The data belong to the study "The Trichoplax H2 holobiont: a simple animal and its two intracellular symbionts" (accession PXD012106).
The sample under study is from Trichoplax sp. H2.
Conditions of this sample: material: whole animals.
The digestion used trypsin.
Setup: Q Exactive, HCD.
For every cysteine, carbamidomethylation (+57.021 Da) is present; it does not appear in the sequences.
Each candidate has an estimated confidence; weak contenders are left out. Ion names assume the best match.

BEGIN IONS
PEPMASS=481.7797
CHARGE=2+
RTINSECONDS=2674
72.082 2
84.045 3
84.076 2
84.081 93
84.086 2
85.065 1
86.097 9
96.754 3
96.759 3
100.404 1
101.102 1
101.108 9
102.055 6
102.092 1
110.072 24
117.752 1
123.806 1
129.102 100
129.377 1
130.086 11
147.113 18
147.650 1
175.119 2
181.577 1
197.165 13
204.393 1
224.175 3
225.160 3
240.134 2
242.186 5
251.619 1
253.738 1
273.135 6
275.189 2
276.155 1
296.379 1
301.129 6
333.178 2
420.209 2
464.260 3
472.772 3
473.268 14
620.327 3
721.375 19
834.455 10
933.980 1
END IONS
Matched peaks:
84.045 immonium E-H2O
84.081 immonium K-NH3
86.097 immonium L/I
101.108 a_1
102.055 immonium E
129.102 y_1-H2O
130.086 y_1-NH3
147.113 y_1
224.175 b_2-H2O
225.160 b_2-NH3
242.186 b_2
276.155 y_2
333.178 y_3
420.209 y_4
472.772 parent-H2O(2+)
473.268 parent-NH3(2+)
620.327 y_6
721.375 y_7
834.455 y_8
Match: KLTSLSGEK (prob. 0.99)
Calculated mass: 961.5444 Da
Precursor mass error: +0.5 ppm
Intensity explained: 78%
Bond coverage: 7 of 8
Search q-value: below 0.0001
Measured neutral mass: 961.545 Da